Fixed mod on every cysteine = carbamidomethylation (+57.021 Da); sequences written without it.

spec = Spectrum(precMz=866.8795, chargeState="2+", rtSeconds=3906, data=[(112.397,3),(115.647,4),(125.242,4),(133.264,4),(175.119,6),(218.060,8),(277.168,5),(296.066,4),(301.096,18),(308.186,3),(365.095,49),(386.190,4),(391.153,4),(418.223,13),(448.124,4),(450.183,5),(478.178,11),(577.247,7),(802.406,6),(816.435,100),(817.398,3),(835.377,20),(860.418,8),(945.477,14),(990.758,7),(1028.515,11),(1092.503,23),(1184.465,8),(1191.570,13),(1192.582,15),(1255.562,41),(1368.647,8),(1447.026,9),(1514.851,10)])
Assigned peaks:
175.119: y1
218.060: b2
301.096: b3-CH4SO
365.095: b3
418.223: y3
450.183: a4
478.178: b4
816.435: y7
945.477: y8
1028.515: y9-CH4SO
1092.503: y9
1184.465: b10-H2O
1191.570: y10-CH4SO
1192.582: y10-CH4SO 13C
1255.562: y10
1368.647: y11
Possible peptides:
1. CGM[+15.9949]IYM[+15.9949]EPSTLGWR	firm
PTMs: oxidation on M3 and oxidation on M6
Molecular formula: C74H113N19O23S3
Matched intensity: 76%
Bond coverage: 8 of 13
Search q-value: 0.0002
Source protein: Dynein heavy chain at 62B (Dhc62B, Q7KVA7)
Neutral mass: 1731.744 Da

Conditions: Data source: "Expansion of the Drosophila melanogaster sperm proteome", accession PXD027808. Species sampled: Drosophila melanogaster. Recorded for this sample: strain: w1118; material: sperm from seminal vesicles; time: 7 days old; medium: cornmeal medium. Proteins were digested with trypsin. Instrument of acquisition: Q Exactive.